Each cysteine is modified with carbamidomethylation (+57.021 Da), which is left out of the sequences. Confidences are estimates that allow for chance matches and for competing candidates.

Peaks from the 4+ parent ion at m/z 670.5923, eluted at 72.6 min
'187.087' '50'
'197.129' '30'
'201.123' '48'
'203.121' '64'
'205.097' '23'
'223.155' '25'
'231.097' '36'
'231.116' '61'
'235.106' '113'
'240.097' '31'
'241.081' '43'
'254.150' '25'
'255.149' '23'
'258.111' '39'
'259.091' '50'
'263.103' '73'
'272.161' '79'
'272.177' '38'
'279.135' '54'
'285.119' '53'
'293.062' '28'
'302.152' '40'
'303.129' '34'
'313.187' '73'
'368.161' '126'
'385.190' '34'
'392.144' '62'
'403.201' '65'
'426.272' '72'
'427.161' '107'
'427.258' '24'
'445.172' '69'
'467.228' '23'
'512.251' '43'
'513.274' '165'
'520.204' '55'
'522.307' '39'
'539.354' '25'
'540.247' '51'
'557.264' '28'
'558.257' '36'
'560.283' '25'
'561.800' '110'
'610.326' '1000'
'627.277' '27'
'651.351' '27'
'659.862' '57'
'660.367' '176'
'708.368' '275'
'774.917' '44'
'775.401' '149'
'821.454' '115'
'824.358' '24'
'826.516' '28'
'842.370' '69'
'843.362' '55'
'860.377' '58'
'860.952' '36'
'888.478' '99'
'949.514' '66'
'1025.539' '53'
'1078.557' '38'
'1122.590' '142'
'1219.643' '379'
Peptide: EEWISNTVTAVMVPPHIDGSEIVR
Conf.: near certain
Formula: C118H187N31O38S | Precursor mass error: +1.0 ppm | Observed mass: 2678.340 Da | Residues the ladder does not order: S5-T7, T9-A10, V11-M12, G19-R24
Identified fragments: 610.326 -> y11 2+; 1219.643 -> y11; 660.367 -> y6; 513.274 -> y9 2+; 775.401 -> y7; 1122.590 -> y10; 561.800 -> y10 2+; 427.161 -> b3-H2O; 888.478 -> y8; 272.161 -> int. VTA; 842.370 -> b7-H2O; 445.172 -> b3; 403.201 -> int. TAVM; 203.121 -> int. VM-CO; 231.116 -> int. VM; 860.377 -> b7; 659.862 -> y12 2+; 843.362 -> b7-NH3; 1025.539 -> y9; 285.119 -> int. SNT-H2O; 540.247 -> b4-H2O; 259.091 -> b2; 201.123 -> int. IS; 774.917 -> y14 2+; 241.081 -> b2-H2O; 302.152 -> int. AVM; 860.952 -> y16 2+; 558.257 -> b4; 231.097 -> a2; 303.129 -> int. SNT; 197.129 -> int. VP; 651.351 -> y12-NH3 2+; 627.277 -> b5-H2O; 254.150 -> int. VTA-H2O; 560.283 -> int. PPHID

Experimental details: Experimental condition: organism: Arabidopsis thaliana; strain: Columbia; material: leaf apoplastic fluid; genotype: wild type; extract: Lys-C/trypsin digest. Enzyme: trypsin. Data were collected with HCD fragmentation on Q Exactive.